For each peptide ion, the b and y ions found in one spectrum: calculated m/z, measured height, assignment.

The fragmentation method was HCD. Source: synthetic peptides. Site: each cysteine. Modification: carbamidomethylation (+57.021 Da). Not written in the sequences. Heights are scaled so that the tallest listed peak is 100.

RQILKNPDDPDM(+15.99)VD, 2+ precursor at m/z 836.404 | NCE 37
1080.5796 ... 100 b_9;
753.4730 ... 46 b_6;
639.4301 ... 36 b_5;
965.5527 ... 34 b_8;
540.7935 ... 30 b_9^2;
646.8333 ... 25 b_11^2;
511.3351 ... 24 b_4;
592.2283 ... 21 y_5;
483.2800 ... 21 b_8^2;
398.2510 ... 13 b_3;
919.3350 ... 8 y_8;
380.1486 ... 7 y_3;
1292.6593 ... 6 b_11;
720.3510 ... 5 b_12^2;
285.1670 ... 5 b_2;
233.1132 ... 4 y_2;
589.3198 ... 4 b_10^2;
850.5258 ... 4 b_7;
707.2552 ... 3 y_6

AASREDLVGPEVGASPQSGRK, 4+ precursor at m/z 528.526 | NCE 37
630.2842 ... 100 b_6;
743.3682 ... 94 b_7;
672.3787 ... 61 y_6;
336.6930 ... 58 y_6^2;
887.4694 ... 52 y_9;
444.2383 ... 49 y_9^2;
493.7725 ... 36 y_10^2;
842.4366 ... 34 b_8;
759.4108 ... 32 y_7;
447.2674 ... 31 y_4;
899.4581 ... 31 b_9;
558.2938 ... 25 y_11^2;
380.2090 ... 24 y_7^2;
404.8826 ... 21 y_12^3;
635.3309 ... 20 y_13^2;
606.8202 ... 20 y_12^2;
986.5378 ... 16 y_10;
575.3260 ... 14 y_5;
830.4479 ... 12 y_8;
360.2354 ... 8 y_3;
147.1128 ... 6 y_1;
143.0815 ... 5 b_2;
386.2146 ... 5 b_4;
415.7276 ... 5 y_8^2;
1115.5803 ... 5 y_11;
372.1878 ... 4 b_7^2;
1125.5535 ... 3 b_11;
315.6457 ... 3 b_6^2;
515.2573 ... 3 b_5;
224.1373 ... 2 y_4^2;
230.1135 ... 2 b_3;
450.2327 ... 2 b_9^2;
563.2804 ... 2 b_11^2;
303.2139 ... 1 y_2;
288.1666 ... 1 y_5^2;
498.7591 ... 1 b_10^2

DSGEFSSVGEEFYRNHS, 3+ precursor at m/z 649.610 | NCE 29
779.8497 ... 100 y_13^2;
706.3155 ... 93 y_12^2;
662.7994 ... 47 y_11^2;
872.8817 ... 47 y_15^2;
569.7493 ... 38 y_9^2;
203.0663 ... 29 b_2;
1138.4912 ... 26 y_9;
389.1303 ... 25 b_4;
619.2834 ... 21 y_10^2;
844.3710 ... 12 y_14^2;
823.3846 ... 12 y_6;
952.4272 ... 12 y_7;
676.3162 ... 11 y_5;
260.0877 ... 10 b_3;
513.2528 ... 9 y_4;
243.1088 ... 6 y_2;
1237.5596 ... 4 y_10;
1081.4697 ... 4 y_8;
536.1987 ... 4 b_5;
357.1517 ... 3 y_3;
476.7172 ... 3 y_7^2;
1324.5917 ... 3 y_11;
106.0499 ... 3 y_1;
541.2385 ... 3 y_8^2;
1411.6237 ... 2 y_12;
921.3899 ... 2 b_16^2

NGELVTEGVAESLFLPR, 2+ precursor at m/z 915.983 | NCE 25
1318.7002 ... 100 y_12;
272.1717 ... 77 y_2;
1088.6099 ... 74 y_10;
414.1983 ... 74 b_4;
932.5200 ... 74 y_8;
301.1143 ... 55 b_3;
513.2667 ... 46 b_5;
385.2558 ... 44 y_3;
1417.7686 ... 33 y_13;
1217.6525 ... 31 y_11;
861.4828 ... 28 y_7;
732.4403 ... 27 y_6;
532.3242 ... 23 y_4;
899.4469 ... 19 b_9;
172.0717 ... 18 b_2;
1031.5884 ... 16 y_9;
743.3570 ... 14 b_7;
614.3144 ... 14 b_6;
1530.8527 ... 12 y_14;
645.4083 ... 12 y_5;
800.3785 ... 10 b_8;
970.4840 ... 9 b_10;
1559.7952 ... 8 b_15;
1099.5266 ... 8 b_11;
1446.7111 ... 7 b_14;
765.9299 ... 4 y_14^2;
1186.5586 ... 4 b_12;
175.1190 ... 3 y_1;
659.8537 ... 3 y_12^2;
1299.6427 ... 2 b_13;
830.4512 ... 1 y_15^2;
858.9620 ... 1 y_16^2

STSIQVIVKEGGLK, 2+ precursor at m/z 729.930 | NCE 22
730.4457 ... 100 y_7;
956.5775 ... 7 b_9;
843.5298 ... 2 y_8;
1070.6569 ... 2 y_10;
635.8901 ... 2 y_12^2;
942.5983 ... 1 y_9;
631.3774 ... 1 y_6;
616.3301 ... 1 b_6;
374.2398 ... 1 y_4;
592.3741 ... 1 y_11^2;
517.2617 ... 1 b_5;
535.8320 ... 1 y_10^2;
1270.7729 ... 1 y_12;
503.2824 ... 1 y_5;
389.2031 ... 1 b_4;
276.1190 ... 1 b_3;
478.7924 ... 1 b_9^2;
147.1128 ... 1 y_1

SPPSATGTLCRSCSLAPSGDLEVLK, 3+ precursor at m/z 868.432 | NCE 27
1210.1014 ... 100 y_23^2;
185.0921 ... 38 b_2;
957.5251 ... 27 y_9;
1082.5405 ... 18 y_20^2;
1161.5751 ... 18 y_22^2;
1032.0166 ... 16 y_19^2;
823.8849 ... 12 b_16^2;
1118.0591 ... 8 y_21^2;
1028.5623 ... 8 y_10;
479.2662 ... 8 y_9^2;
282.1448 ... 7 b_3;
788.3663 ... 7 b_15^2;
731.8243 ... 6 b_14^2;
369.1768 ... 6 b_4;
440.2140 ... 6 b_5;
896.4400 ... 6 y_16^2;
1003.5059 ... 5 y_18^2;
260.1969 ... 5 y_2;
541.2617 ... 5 b_6;
952.9821 ... 4 y_17^2;
601.3920 ... 4 y_5;
359.2653 ... 3 y_3;
1172.5491 ... 3 b_23^2;
147.1128 ... 3 y_1;
812.4149 ... 3 b_9;
688.3083 ... 2 b_13^2

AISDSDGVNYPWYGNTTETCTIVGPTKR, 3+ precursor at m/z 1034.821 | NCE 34
558.3358 ... 100 y_5;
1041.0096 ... 82 y_18^2;
657.4042 ... 53 y_6;
1634.8167 ... 38 y_15;
185.1284 ... 37 b_2;
1132.6143 ... 34 y_10;
175.1190 ... 33 y_1;
1362.7046 ... 30 y_12;
1261.6569 ... 28 y_11;
501.3144 ... 23 y_4;
770.4883 ... 21 y_7;
1122.5414 ... 21 y_19^2;
871.5359 ... 21 y_8;
899.4436 ... 19 y_16^2;
1797.8800 ... 18 y_16;
1031.5667 ... 17 y_9;
817.9120 ... 16 y_15^2;
1463.7522 ... 13 y_13;
272.1605 ... 11 b_3;
646.2679 ... 10 b_7;
745.3363 ... 10 b_8;
992.4833 ... 9 y_17^2;
1022.4425 ... 8 b_10;
1577.7952 ... 7 y_14;
303.2139 ... 5 y_2;
859.3792 ... 5 b_9;
631.3321 ... 4 y_11^2

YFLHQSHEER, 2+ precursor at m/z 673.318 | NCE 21
518.2520 ... 100 y_8^2;
461.7099 ... 76 y_7^2;
785.3536 ... 55 y_6;
1042.4741 ... 37 b_8;
311.1390 ... 27 b_2;
561.2820 ... 27 b_4;
657.2951 ... 27 y_5;
922.4126 ... 27 y_7;
689.3406 ... 26 b_5;
304.1616 ... 21 y_2;
1035.4966 ... 17 y_8;
1171.5167 ... 14 b_9;
776.3726 ... 14 b_6;
591.7861 ... 13 y_9^2;
433.2041 ... 12 y_3;
570.2631 ... 11 y_4;
175.1190 ... 11 y_1;
424.2231 ... 10 b_3

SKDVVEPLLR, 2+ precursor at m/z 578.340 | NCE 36
940.5462 ... 100 y_8;
498.3398 ... 80 y_4;
726.4509 ... 69 y_6;
825.5193 ... 46 y_7;
331.1612 ... 36 b_3;
216.1343 ... 35 b_2;
627.3824 ... 33 y_5;
175.1190 ... 20 y_1;
430.2296 ... 13 b_4;
534.8242 ... 4 y_9^2;
288.2030 ... 3 y_2;
529.2980 ... 2 b_5;
401.2871 ... 1 y_3;
658.3406 ... 1 b_6;
1068.6411 ... 1 y_9;
868.4775 ... 1 b_8

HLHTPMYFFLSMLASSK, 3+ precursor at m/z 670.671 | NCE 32
723.3705 ... 100 y_7;
514.2446 ... 66 b_8^2;
440.7104 ... 62 b_7^2;
836.4546 ... 61 y_8;
983.5230 ... 42 y_9;
359.1787 ... 39 b_6^2;
880.4134 ... 35 b_7;
321.1768 ... 35 y_3;
717.3501 ... 32 b_6;
1027.4818 ... 30 b_8;
392.2140 ... 30 y_4;
636.3385 ... 26 y_6;
505.2980 ... 22 y_5;
587.7787 ... 19 b_9^2;
489.2568 ... 19 b_4;
1130.5914 ... 18 y_10;
1174.5503 ... 11 b_9;
234.1448 ... 10 y_2;
251.1503 ... 9 b_2;
1293.6548 ... 6 y_11;
147.1128 ... 5 y_1;
388.2092 ... 5 b_3;
687.8368 ... 4 b_11^2;
293.6584 ... 4 b_5^2;
245.1321 ... 3 b_4^2;
644.3208 ... 3 b_10^2;
362.1889 ... 2 y_7^2;
761.3776 ... 1 y_13^2;
1424.6953 ... 1 y_12;
753.3571 ... 1 b_12^2;
418.7310 ... 1 y_8^2;
1287.6343 ... 1 b_10;
586.3096 ... 1 b_5

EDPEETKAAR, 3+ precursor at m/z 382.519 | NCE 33
317.1932 ... 100 y_3;
451.2405 ... 76 y_8^2;
675.3784 ... 64 y_6;
804.4210 ... 55 y_7;
175.1190 ... 53 y_1;
546.3358 ... 42 y_5;
402.7141 ... 39 y_7^2;
273.6715 ... 32 y_5^2;
445.2881 ... 28 y_4;
246.1561 ... 27 y_2;
223.1477 ... 11 y_4^2;
338.1928 ... 10 y_6^2;
415.1823 ... 7 b_7^2;
342.1296 ... 5 b_3

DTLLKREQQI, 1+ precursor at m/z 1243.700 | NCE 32
1128.6736 ... 100 y_9;
330.1660 ... 17 b_3;
727.4461 ... 15 b_6;
856.4887 ... 12 b_7;
984.5472 ... 8 b_8;
1112.6058 ... 8 b_9;
443.2500 ... 7 b_4;
673.3628 ... 7 y_5;
801.4577 ... 7 y_6

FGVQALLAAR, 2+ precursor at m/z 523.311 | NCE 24
614.3984 ... 100 y_6;
742.4570 ... 96 y_7;
543.3613 ... 68 y_5;
430.2773 ... 56 y_4;
421.2664 ... 48 y_8^2;
317.1932 ... 46 y_3;
205.0972 ... 44 b_2;
304.1656 ... 43 b_3;
432.2242 ... 37 b_4;
503.2613 ... 27 b_5;
371.7321 ... 23 y_7^2;
616.3453 ... 20 b_6;
246.1561 ... 18 y_2;
898.5469 ... 16 y_9;
729.4294 ... 15 b_7;
175.1190 ... 9 y_1;
800.4665 ... 5 b_8;
449.7771 ... 3 y_9^2

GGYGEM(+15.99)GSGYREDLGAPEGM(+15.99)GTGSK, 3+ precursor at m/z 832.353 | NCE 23
879.3876 ... 100 y_9;
440.1975 ... 67 y_9^2;
808.8359 ... 44 b_16^2;
942.9233 ... 37 y_19^2;
1109.4730 ... 27 y_22^2;
1016.4410 ... 27 y_20^2;
1007.4462 ... 27 y_11;
1080.9623 ... 23 y_21^2;
744.8066 ... 19 b_14^2;
914.4125 ... 15 y_18^2;
688.2646 ... 15 b_13^2;
773.3174 ... 13 b_15^2;
870.8965 ... 12 y_17^2;
1616.6646 ... 12 b_16;
760.8541 ... 11 y_15^2;
950.4247 ... 11 y_10;
782.3349 ... 8 y_8;
335.1350 ... 6 b_4;
611.2130 ... 5 b_6;
278.1135 ... 5 b_3;
475.7160 ... 5 y_10^2;
464.1776 ... 5 b_5